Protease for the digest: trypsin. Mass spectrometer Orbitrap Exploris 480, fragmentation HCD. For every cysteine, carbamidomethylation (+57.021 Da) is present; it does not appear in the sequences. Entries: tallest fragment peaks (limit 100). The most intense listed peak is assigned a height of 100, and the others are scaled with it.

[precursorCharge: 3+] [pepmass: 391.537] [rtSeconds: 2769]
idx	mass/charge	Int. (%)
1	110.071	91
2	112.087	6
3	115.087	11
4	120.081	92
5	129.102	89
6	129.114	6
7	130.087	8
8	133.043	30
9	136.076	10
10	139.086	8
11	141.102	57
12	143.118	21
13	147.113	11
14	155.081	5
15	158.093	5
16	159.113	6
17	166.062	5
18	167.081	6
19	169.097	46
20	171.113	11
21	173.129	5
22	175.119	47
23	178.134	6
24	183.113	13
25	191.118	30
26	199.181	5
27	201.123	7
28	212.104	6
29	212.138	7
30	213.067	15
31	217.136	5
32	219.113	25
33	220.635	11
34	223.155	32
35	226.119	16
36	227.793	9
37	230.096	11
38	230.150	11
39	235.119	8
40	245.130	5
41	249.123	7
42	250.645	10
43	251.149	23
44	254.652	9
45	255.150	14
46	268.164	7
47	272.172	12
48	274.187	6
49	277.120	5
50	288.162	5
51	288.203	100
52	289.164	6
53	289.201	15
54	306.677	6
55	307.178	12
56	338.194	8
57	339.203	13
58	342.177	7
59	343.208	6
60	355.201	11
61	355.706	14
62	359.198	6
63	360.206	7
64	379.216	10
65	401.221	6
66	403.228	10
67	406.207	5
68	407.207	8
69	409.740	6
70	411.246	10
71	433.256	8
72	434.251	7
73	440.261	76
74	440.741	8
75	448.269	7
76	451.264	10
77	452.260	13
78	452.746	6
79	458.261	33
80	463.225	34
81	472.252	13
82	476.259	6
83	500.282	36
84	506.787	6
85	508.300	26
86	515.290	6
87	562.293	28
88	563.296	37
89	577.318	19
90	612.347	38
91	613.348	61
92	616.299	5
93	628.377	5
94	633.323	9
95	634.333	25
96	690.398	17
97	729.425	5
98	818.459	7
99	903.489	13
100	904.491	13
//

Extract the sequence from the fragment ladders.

The uncharged mass of the precursor at m/z 391.537 (3+) is 1171.589 Da.

y ladder as read from the C-terminus, with water plus a proton (19.018) as the base:
y1 175.119: +156.101 = R
y2 272.172: +97.053 = P
y3 343.208: +71.036 = A
y4 440.261: +97.053 = P
y5 577.318: +137.057 = H
y6 690.398: +113.080 = L/I
y7 818.459: +128.061 = Q
Final y -> MH+: 354.14 = residues left unassigned

The steps fix [354.14 Da]QLHPAPR, where a mass stands for residues that they leave open. Mass does not tell L from I, so L stands for either.

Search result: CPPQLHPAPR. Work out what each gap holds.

C(cam)PP weighs 354.136, for the gap of 354.14.
The peptide's calculated mass is 1171.592 Da.

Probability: 99%
Assignments: 110.071 (imm H); 112.087 (imm R-NH3); 129.114 (imm R); 133.043 (a1); 158.093 (y1-NH3); 175.119 (y1); 220.635 (y4 2+); 230.096 (a2); 255.150 (y2-NH3); 272.172 (y2); 289.164 (y5 2+); 338.194 (y9 3+); 339.203 (internal PQL); 343.208 (y3); 401.221 (y7-NH3 2+); 409.740 (y7 2+); 440.261 (y4); 458.261 (y8 2+); 476.259 (internal PQLH); 506.787 (y9 2+); 577.318 (y5); 690.398 (y6); 818.459 (y7)